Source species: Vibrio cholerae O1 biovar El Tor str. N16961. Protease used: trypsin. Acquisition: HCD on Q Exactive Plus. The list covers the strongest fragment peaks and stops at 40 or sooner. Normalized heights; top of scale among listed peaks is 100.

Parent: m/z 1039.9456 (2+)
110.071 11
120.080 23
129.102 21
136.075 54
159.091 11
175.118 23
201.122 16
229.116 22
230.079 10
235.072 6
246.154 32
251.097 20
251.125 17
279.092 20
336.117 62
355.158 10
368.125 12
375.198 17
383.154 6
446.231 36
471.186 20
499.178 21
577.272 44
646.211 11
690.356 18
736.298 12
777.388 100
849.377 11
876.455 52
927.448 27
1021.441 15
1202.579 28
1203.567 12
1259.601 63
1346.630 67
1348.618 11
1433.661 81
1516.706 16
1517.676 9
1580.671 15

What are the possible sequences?
  DYGYM[+15.9949]SSGYYVSLMAEAR 99%

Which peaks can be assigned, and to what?
175.118: y1 +R
246.154: y2 +A
375.198: y3 +E
446.231: y4 +A
577.272: y5 +M
690.356: y6 +L
777.388: y7 +S
876.455: y8 +V
1202.579: y10 +YY
1259.601: y11 +G
1346.630: y12 +S
1433.661: y13 +S
336.117: b3 +DYG
499.178: b4 +Y
646.211: b5 +M[+15.9949]
1516.706: y14-64
251.097: a2
471.186: a4
201.122: int SL
235.072: int M[+15.9949]S
368.125: int GYM[+15.9949]
136.075: immonium Y

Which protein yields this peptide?
Ribosomal protein S6 modification protein-related protein (VC_2333, Q9KPN3), residues 49 to 66.

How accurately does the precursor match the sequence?
Theoretical m/z 1039.9453; mass error +0.2 ppm.

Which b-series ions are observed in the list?
b3, b4 and b5.